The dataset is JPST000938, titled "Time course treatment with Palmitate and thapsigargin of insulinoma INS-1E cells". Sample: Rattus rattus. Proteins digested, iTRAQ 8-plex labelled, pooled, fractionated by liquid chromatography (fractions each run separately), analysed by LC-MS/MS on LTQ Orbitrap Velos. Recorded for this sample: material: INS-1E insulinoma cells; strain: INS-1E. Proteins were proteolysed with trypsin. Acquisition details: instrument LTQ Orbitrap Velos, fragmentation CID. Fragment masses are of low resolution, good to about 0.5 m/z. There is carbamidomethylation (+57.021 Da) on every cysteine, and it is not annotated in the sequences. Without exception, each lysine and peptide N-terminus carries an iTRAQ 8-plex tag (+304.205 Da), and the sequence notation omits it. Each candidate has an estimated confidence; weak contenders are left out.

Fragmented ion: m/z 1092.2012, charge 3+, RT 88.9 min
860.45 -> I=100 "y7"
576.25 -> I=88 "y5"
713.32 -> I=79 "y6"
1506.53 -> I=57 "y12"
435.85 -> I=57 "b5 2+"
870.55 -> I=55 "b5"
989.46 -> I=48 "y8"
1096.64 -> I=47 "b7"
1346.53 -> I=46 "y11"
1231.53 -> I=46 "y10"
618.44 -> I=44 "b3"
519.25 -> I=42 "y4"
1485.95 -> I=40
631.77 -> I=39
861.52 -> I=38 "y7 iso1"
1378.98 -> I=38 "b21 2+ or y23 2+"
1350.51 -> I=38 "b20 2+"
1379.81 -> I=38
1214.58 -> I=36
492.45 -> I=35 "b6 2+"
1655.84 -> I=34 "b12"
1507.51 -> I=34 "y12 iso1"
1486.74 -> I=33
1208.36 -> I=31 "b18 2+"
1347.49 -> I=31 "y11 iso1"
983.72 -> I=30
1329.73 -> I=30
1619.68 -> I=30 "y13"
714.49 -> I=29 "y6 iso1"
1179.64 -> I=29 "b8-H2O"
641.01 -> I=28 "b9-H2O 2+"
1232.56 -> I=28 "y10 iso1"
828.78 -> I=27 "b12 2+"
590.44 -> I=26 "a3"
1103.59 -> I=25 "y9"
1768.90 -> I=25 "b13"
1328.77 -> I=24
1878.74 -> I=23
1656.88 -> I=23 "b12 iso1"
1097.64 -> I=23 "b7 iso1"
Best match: TIVHDLLTTVEELCDQNEFHGSQER (confidence 0.99)
Elemental formula: C132[13C]7H220N39[15N]O49S
Cleavages seen: 14 of 24
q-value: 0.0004
Measured neutral mass: 3273.582 Da
Order not fixed by the main ion series: T1-V3, H4-D5, T8-E12, S22-R25